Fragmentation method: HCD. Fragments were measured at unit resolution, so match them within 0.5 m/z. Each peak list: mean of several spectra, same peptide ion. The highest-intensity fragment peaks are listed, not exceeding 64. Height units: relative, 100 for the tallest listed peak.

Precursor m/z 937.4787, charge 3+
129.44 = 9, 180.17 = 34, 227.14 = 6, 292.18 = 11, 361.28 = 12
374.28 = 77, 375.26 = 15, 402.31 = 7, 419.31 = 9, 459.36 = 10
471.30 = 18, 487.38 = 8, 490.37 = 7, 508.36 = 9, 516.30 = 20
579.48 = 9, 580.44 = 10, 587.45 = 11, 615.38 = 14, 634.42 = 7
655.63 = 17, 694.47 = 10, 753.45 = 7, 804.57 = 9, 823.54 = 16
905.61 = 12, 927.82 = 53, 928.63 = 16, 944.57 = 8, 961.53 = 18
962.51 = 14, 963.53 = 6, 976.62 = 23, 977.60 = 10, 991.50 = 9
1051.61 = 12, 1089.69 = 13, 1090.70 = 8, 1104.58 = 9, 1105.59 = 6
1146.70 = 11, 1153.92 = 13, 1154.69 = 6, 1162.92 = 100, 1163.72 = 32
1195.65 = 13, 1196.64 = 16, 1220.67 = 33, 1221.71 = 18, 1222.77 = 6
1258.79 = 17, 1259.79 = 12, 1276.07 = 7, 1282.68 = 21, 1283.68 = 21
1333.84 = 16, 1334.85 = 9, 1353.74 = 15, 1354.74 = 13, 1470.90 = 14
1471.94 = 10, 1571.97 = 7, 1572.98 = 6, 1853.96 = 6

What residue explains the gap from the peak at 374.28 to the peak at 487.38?
The step is 113.10; leucine or isoleucine (L/I) has residue mass 113.08 and matches it.

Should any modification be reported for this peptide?
Yes, it has oxidation on M2.

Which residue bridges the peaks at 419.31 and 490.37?
Peak-to-peak difference 71.06; matches alanine (A), residue mass 71.04.

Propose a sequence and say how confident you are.
IM[+15.9949]LLPEEDPNATHIMIATGTGVAPFR [secure, 98%]

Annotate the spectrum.
1162.92 [y(22)++]; 374.28 [b(3)]; 927.82 [y(18)++]; 1220.67 [y(12)]; 976.62 [y(10)]; 1196.64 [b(23)++]; 1333.84 [y(13)]; 375.26 [b(3) 13C]; 1470.90 [y(14)]; 1089.69 [y(11)]; 905.61 [y(9)]; 977.60 [y(10) 13C]; 459.36 [a(4)]; 1471.94 [y(14) 13C]; 1334.85 [y(13) 13C]; 804.57 [y(8)]; 419.31 [y(3)]; 1090.70 [y(11) 13C]; 487.38 [b(4)]; 944.57 [b(17)-H2O++]; 1276.07 [y(24)++]; 402.31 [y(3)-NH3]; 490.37 [y(4)]; 1571.97 [y(15)]; 1572.98 [y(15) 13C]; 1853.96 [y(18)]

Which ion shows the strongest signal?
Peak at m/z 1162.92, assigned y(22)++: the last 22 residues (PEEDPNATHIMIATGTGVAPFR), charge 2+.

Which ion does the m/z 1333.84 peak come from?
The peak at m/z 1333.84 comes from y(13), that is, the last 13 residues (IMIATGTGVAPFR), charge 1+.